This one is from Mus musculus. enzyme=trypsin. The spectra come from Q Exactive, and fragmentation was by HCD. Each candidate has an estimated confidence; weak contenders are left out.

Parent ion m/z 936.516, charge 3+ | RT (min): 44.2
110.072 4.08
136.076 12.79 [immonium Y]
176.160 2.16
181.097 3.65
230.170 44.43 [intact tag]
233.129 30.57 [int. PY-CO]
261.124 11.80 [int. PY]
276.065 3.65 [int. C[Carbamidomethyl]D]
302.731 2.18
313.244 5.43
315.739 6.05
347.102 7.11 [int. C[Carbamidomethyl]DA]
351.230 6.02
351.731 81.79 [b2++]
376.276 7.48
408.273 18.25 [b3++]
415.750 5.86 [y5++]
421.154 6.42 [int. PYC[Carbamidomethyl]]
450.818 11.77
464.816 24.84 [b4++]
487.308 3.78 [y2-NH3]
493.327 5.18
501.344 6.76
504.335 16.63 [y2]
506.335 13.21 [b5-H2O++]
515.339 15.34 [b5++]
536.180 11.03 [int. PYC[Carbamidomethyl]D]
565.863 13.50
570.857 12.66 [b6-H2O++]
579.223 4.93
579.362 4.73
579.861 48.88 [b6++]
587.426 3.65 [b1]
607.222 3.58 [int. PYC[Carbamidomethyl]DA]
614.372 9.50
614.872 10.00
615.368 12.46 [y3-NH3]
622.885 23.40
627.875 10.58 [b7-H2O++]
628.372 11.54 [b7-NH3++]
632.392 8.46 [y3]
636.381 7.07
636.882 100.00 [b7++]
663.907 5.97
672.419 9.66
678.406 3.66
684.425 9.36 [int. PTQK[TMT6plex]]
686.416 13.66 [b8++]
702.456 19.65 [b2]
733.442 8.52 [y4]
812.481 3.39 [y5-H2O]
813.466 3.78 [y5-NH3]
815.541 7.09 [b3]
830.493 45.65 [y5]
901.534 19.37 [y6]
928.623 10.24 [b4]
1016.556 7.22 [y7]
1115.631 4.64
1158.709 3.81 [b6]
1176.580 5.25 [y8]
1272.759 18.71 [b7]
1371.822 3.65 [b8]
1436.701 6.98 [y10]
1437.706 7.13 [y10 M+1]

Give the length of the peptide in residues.
18 residues in total.

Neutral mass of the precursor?
Result 2806.526 Da; calc: (m/z − 1.00728) × 3.

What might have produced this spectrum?
[TMT6plex]-K[TMT6plex]DLLTENVPYC[Carbamidomethyl]DAPTQK[TMT6plex]Q
Match confidence: 0.99
Other candidates: none close

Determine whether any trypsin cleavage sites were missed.
It contains 2, located after K1 and K17.